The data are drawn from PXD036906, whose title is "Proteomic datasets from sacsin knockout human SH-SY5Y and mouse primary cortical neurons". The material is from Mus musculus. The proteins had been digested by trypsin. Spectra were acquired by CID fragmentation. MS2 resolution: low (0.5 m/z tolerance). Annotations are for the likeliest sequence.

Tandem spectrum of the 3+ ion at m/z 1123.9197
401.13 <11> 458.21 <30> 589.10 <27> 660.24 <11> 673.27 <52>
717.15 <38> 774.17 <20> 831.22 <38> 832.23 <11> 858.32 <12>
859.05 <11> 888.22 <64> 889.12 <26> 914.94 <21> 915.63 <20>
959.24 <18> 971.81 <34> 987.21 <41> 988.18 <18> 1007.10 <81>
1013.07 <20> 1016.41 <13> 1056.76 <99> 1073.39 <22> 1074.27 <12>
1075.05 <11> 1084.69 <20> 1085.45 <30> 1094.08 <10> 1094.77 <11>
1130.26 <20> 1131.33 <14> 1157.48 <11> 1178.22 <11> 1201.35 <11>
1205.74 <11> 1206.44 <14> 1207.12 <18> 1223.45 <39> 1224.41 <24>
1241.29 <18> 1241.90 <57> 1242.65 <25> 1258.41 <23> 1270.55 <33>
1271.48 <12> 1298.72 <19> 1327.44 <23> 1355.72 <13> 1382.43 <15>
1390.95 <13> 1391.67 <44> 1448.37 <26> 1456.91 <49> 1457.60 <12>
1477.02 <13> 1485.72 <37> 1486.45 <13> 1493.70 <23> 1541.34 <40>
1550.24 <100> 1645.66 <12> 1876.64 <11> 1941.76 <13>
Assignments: 401.13 [y3] | 458.21 [y4] | 589.10 [y5] | 660.24 [y6] | 717.15 [y7] | 774.17 [y8] | 831.22 [y9] | 888.22 [y10] | 959.24 [y11] | 1073.39 [y13] | 1130.26 [y14] | 1201.35 [y15] | 1258.41 [y16] | 673.27 [b4] | 858.32 [b15^2] | 914.94 [b16^2] | 971.81 [b17^2] | 1007.10 [b18^2] | 1056.76 [b19^2] | 1085.45 [b20^2] | 1241.90 [b25^2] | 1270.55 [b26^2] | 1298.72 [b27^2] | 1327.44 [b28^2] | 1355.72 [b29^2] | 1391.67 [b30^2] | 1456.91 [b31^2] | 1485.72 [b32^2] | 1550.24 [b33^2] | 1016.41 [y12 or y24-H2O^2] | 1206.44 [b10-NH3 or b24^2] | 1223.45 [b10 or y28^2] | 832.23 [y9 iso1] | 889.12 [y10 iso1] | 1074.27 [y13 iso1] | 1131.33 [y14 iso1]
Putative peptide: [+42.0106]-ASDK[+229.1629]PGPGLEPQPVALLAVGAGGGAGGGGAMGEPR (99%)
Mods: acetylation on the N-terminus and a TMT 6/10/11-plex tag on K4
Molecular formula: C142[13C]4H238N41[15N]O47S
Share of listed intensity explained: 71%
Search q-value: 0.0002
Source protein: Neurobeachin (Nbea, Q9EPN1)
Taxon: Mus musculus